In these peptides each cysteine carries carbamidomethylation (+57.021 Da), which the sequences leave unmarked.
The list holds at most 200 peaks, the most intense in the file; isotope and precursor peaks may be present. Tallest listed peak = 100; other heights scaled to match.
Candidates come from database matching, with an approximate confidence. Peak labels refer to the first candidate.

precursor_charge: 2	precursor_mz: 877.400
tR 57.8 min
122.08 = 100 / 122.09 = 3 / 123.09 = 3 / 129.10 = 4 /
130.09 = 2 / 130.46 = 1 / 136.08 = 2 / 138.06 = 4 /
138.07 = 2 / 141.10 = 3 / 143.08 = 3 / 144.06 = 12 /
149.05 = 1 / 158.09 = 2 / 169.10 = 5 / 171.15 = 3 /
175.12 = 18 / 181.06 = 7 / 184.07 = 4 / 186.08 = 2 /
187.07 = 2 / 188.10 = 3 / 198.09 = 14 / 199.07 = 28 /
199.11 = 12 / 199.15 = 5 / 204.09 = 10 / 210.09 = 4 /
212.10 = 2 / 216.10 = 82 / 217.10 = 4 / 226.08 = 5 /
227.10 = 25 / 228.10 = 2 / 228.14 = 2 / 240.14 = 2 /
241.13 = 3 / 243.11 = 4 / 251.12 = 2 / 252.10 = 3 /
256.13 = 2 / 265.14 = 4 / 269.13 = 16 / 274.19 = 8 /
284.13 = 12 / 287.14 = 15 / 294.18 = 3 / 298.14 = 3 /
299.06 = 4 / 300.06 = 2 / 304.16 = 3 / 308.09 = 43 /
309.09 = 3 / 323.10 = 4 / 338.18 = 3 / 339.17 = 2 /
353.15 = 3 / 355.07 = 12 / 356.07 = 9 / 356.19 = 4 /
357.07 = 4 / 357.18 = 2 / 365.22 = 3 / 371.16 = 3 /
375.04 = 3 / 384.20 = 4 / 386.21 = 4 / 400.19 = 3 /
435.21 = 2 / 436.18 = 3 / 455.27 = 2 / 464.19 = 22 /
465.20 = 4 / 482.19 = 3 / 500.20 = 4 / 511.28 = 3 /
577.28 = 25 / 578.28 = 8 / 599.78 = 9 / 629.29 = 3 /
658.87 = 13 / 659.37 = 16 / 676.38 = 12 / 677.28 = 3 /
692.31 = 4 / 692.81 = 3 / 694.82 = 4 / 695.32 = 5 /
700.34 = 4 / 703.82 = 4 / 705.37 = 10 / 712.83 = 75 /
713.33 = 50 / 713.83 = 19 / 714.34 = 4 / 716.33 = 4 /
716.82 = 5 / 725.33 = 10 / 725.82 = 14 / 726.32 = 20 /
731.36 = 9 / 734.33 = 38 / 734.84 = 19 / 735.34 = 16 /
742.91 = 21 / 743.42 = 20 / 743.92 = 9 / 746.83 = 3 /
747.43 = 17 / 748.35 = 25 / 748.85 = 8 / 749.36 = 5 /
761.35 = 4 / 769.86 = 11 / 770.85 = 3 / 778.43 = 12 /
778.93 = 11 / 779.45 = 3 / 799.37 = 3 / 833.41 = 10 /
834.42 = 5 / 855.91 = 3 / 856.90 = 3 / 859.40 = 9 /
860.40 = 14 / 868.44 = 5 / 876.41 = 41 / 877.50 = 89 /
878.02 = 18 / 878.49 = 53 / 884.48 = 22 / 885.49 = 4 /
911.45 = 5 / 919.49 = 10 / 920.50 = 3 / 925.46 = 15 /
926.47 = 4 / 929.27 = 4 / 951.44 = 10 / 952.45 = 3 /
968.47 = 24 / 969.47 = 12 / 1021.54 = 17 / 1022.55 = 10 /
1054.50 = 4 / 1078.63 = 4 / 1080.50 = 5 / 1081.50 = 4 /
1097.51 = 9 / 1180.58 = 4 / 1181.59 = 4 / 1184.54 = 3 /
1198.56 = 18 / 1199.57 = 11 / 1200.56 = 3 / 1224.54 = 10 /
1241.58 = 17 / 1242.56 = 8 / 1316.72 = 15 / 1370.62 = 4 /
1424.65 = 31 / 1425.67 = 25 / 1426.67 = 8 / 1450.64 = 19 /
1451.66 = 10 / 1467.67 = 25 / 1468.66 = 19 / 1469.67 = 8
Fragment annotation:
  136.08 Imm-Y
  158.09 y_1-17
  175.12 y_1
  188.10 a_2
  198.09 b_2-18
  199.07 b_2-17
  216.10 b_2
  217.10 b_2 isotope
  269.13 b_3-18
  284.13 int PEG
  287.14 b_3
  298.14 int APE
  304.16 y_2
  371.16 int PEGS
  464.19 y_3
  465.20 y_3 isotope
  577.28 y_4
  578.28 y_4 isotope
  677.28 y_11-17^2
  716.82 b_13-18^2
  725.33 y_12-18^2
  725.82 b_13^2
  726.32 b_13^2 isotope
  731.36 y_5-17
  734.33 y_12^2
  734.84 y_12^2 isotope
  735.34 y_12^2 2nd isotope
  761.35 y_13-17^2
  769.86 y_13^2
  911.45 y_6
  951.44 y_7-17
  952.45 y_7-17 isotope
  968.47 y_7
  969.47 y_7 isotope
  1080.50 y_8-17
  1097.51 y_8
  1184.54 y_9
  1224.54 y_10-17
  1241.58 y_10
  1370.62 y_11
  1450.64 b_13
  1451.66 b_13 isotope
  1467.67 y_12
Potential peptides: {"NTAPEGSEGYK[Carbamyl]LCER": "45%"}

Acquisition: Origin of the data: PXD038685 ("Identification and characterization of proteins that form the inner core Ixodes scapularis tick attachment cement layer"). Species in the dataset: Ixodes scapularis and Oryctolagus cuniculus. Sample details: extract: urea protein extract, trypsin digest. Protease: trypsin. The measurements were made on Q Exactive HF.